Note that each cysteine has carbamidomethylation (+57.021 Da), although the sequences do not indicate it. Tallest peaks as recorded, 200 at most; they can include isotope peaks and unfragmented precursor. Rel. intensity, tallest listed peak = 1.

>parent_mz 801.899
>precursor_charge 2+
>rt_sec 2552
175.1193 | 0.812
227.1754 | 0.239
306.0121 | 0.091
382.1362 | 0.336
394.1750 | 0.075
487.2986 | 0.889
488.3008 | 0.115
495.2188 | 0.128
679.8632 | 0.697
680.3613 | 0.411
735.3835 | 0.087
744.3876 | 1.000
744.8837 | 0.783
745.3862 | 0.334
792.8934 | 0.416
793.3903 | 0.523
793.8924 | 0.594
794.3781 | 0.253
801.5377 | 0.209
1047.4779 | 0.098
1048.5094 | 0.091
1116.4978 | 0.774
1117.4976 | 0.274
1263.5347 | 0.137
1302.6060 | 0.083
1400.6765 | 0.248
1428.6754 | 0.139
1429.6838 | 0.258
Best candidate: DEHILSVGAGDNVVR + a sodium ion in place of a proton (+21.982 Da) (site open)
Probability correct: 40%
Also possible: other (prob. 60%)
Assigned peaks:
ion	m/z
y14(2+)	744.3876
y4	487.2986
y1	175.1193
y14(2+) iso1	744.8837
b11	1116.4978
y13(2+)	679.8632
parent-NH3(2+) iso1	793.8924
parent-NH3(2+)	793.3903
parent-H2O(2+)	792.8934
y13(2+) iso1	680.3613
b3	382.1362
y14(2+) iso2	745.3862
b11 iso1	1117.4976
a14	1400.6765
internal IL	227.1754
b14	1428.6754
b4	495.2188
y4 iso1	488.3008
y14-H2O(2+)	735.3835

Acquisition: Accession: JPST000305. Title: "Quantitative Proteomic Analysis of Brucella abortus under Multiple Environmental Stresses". The sample analysed here came from Brucella abortus. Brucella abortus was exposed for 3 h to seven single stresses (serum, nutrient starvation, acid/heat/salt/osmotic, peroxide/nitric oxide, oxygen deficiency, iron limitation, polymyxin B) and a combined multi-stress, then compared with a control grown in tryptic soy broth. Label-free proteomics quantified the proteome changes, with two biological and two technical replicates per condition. Recorded for this sample: strain: 104-M; material: cells. enzyme=trypsin. Measurements were performed with Q Exactive as the instrument.